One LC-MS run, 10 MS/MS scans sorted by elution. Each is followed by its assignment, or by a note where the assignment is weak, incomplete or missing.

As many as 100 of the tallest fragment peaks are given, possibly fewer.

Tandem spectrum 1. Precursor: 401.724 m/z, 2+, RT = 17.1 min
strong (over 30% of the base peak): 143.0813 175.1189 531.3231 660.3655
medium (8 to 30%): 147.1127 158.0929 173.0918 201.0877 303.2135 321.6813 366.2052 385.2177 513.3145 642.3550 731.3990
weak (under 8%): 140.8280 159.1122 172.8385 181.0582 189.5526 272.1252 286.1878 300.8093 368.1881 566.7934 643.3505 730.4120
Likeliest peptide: AAEEVKR (80%)
Interpreted peaks:
| m/z | ion |
|---|---|
| 660.3655 | y5 |
| 175.1189 | y1 |
| 531.3231 | y4 |
| 143.0813 | b2 |
| 731.3990 | y6 |
| 303.2135 | y2 |
| 201.0877 | internal AE |
| 173.0918 | internal AE-CO |
| 158.0929 | y1-NH3 |
| 642.3550 | y5-H2O |
| 366.2052 | y6^2 |
| 513.3145 | y4-H2O |
| 321.6813 | y5-H2O^2 |
| 272.1252 | b3 |
| 286.1878 | y2-NH3 |

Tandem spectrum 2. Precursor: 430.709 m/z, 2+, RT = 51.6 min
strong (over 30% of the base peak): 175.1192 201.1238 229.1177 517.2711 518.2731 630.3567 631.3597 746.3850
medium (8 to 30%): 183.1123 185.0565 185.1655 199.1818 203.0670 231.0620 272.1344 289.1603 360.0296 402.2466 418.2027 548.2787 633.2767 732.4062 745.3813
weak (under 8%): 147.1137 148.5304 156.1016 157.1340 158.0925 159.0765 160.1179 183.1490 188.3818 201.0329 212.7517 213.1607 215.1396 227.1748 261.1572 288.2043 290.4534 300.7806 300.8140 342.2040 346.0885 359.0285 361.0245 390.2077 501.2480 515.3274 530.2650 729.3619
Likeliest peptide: DDDLNLR (90%)
Calculated mass: 859.4036 Da
Bond coverage: 6 of 6
Residues the ladder does not order: none
Interpreted peaks:
| m/z | ion |
|---|---|
| 630.3567 | y5 |
| 175.1192 | y1 |
| 745.3813 | y6 |
| 402.2466 | y3 |
| 203.0670 | a2 |
| 231.0620 | b2 |
| 515.3274 | y4 |
| 288.2043 | y2 |
| 346.0885 | b3 |
| 158.0925 | y1-NH3 |

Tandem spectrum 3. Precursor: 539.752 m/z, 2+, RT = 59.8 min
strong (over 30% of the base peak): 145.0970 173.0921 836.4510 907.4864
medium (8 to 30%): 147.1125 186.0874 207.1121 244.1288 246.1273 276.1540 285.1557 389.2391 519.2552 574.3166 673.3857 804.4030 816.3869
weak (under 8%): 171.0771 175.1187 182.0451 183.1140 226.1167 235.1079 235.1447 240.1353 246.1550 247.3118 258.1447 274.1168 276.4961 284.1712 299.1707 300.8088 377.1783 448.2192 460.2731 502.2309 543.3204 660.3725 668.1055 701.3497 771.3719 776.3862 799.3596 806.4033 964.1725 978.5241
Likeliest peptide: not identified
Some peaks fit a peptide that may have been co-isolated: TAAYVNAIEK, charge 2, m/z 540.29; its peaks: y1 147.1125, b2 173.0921, b3 244.1288, y2 276.1540, y3 389.2391, y4 460.2731, y5 574.3166, y6 673.3857, y7 836.4510, y8 907.4864, y9 978.5241

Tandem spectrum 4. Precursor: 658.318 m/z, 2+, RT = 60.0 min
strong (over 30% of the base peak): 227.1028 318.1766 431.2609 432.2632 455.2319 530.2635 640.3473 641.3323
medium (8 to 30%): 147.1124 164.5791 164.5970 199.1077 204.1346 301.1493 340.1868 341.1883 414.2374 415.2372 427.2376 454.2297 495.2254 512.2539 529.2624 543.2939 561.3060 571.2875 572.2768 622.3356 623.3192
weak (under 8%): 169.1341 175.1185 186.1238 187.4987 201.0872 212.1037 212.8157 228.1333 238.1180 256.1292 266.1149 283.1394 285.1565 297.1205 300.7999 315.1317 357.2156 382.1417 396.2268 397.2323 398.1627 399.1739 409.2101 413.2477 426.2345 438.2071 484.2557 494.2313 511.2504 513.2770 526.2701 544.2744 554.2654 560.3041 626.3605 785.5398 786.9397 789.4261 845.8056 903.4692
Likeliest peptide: unassigned

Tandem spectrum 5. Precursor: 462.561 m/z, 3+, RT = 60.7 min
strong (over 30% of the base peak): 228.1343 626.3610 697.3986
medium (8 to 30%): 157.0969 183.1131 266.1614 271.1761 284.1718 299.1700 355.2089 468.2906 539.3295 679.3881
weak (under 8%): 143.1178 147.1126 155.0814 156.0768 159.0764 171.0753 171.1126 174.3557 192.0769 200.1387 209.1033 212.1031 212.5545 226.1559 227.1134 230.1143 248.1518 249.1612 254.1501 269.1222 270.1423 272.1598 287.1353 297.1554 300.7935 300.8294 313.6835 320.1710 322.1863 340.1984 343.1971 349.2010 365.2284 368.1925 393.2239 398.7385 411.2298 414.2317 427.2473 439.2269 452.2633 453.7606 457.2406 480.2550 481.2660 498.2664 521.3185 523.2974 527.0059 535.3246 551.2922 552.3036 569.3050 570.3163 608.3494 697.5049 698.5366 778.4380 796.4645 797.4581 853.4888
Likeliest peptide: INSLMDEDIAHK (45%)
Interpreted peaks:
| m/z | ion |
|---|---|
| 228.1343 | b2 |
| 284.1718 | y2 |
| 355.2089 | y3 |
| 468.2906 | y4 |
| 266.1614 | y2-H2O |
| 200.1387 | a2 |
| 147.1126 | y1 |
| 297.1554 | b3-H2O |
| 322.1863 | internal IAH |

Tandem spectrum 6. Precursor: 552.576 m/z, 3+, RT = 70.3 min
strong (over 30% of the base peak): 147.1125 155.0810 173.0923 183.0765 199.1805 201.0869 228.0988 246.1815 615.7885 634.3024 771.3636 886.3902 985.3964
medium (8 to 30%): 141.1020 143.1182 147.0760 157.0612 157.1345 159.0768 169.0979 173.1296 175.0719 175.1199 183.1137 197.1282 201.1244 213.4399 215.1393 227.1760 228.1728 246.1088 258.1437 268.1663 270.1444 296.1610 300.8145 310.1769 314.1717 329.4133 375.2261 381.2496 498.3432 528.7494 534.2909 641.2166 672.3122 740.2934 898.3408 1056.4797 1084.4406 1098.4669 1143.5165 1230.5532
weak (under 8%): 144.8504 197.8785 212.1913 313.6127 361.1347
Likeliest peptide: none found
Some peaks fit a peptide that may have been co-isolated: EALLSSAVDHGSDEVK, charge 3, m/z 552.94; its peaks: y1 147.1125, b2 201.0869, y2 246.1815, b3 314.1717, y3 375.2261, y6 634.3024, y7 771.3636, y8 886.3902, y12 1230.5532

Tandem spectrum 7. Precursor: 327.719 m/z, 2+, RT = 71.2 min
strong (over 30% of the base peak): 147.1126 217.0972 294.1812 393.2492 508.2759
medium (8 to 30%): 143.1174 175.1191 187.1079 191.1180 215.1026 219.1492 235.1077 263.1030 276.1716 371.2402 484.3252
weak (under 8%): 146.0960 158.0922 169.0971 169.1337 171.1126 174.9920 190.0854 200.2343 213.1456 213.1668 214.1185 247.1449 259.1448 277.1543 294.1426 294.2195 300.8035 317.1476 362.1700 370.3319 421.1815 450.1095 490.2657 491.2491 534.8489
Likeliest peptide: unassigned

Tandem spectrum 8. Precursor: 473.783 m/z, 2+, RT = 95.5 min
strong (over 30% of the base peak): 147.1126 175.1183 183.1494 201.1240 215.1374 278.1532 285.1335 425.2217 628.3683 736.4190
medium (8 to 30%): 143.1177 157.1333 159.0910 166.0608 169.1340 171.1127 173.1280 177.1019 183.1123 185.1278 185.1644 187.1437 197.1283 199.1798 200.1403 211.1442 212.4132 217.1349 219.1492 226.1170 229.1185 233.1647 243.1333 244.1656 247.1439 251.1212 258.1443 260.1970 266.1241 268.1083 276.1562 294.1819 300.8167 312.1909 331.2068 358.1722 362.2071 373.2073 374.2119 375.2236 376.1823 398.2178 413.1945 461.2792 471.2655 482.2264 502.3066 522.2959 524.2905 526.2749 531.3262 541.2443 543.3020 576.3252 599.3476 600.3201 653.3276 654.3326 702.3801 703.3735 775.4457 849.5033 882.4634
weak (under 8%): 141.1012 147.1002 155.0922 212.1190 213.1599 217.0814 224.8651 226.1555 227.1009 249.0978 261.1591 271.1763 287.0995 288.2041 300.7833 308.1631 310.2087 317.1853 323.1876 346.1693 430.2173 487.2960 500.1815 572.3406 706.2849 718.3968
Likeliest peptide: unidentified

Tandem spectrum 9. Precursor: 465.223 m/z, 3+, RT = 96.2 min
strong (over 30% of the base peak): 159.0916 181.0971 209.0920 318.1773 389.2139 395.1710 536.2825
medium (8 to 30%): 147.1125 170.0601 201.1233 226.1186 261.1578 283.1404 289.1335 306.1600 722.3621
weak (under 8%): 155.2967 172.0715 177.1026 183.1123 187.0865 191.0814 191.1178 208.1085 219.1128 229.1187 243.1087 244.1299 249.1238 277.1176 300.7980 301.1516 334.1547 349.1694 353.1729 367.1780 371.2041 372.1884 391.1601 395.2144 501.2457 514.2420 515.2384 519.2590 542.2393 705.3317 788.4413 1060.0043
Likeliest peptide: not identified

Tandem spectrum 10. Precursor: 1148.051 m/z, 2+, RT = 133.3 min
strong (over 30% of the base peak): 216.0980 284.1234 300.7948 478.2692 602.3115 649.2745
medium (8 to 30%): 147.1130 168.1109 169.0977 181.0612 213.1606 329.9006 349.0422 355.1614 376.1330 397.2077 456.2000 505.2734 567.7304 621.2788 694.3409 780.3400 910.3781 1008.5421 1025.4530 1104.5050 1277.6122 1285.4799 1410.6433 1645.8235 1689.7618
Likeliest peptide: no peptide assigned

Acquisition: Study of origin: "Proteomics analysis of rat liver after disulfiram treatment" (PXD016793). Taxon: Rattus norvegicus. Conditions of this sample: strain: Sprague-Dawley; material: liver; treatment: none (standard diet alone); dose: 0 mg/kg body weight; medium: standard diet; time: 12 weeks. The digest was prepared with trypsin. Instrument = Q Exactive; fragmentation = HCD.